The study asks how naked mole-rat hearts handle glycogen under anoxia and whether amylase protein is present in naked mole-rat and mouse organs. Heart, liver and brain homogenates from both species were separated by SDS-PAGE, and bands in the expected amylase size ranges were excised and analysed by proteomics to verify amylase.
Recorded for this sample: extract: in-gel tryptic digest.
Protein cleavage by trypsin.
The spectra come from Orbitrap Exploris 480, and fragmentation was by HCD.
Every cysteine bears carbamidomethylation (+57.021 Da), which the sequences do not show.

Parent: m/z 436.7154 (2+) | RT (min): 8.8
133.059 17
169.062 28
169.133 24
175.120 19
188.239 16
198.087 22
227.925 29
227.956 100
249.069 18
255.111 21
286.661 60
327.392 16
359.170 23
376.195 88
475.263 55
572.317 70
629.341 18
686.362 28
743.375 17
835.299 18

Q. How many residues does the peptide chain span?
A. 9 residues.

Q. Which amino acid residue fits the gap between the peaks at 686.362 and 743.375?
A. Delta = 57.013; match: glycine (G) (residue mass 57.021).

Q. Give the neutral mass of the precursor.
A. 871.416 Da, calculated as (m/z − 1.00728) × 2.

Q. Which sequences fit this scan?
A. EGGGPVNSR - 99%

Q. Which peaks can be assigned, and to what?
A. 169.062 [b2-H2O]; 175.120 [y1]; 286.661 [y5++]; 359.170 [y3-NH3]; 376.195 [y3]; 475.263 [y4]; 572.317 [y5]; 629.341 [y6]; 686.362 [y7]; 743.375 [y8]

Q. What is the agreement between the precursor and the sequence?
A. The calculated value is m/z 436.7147, and the resulting error is +1.7 ppm.

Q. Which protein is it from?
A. WAS/WASL-interacting protein family member 3 isoform X1 (Wipf3, A0AAX6SPD0, Heterocephalus glaber), residues 82 to 90 (shared; other genes: 1).

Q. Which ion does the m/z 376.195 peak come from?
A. m/z 376.195 corresponds to y3, i.e. the last 3 residues (NSR), charge 1+.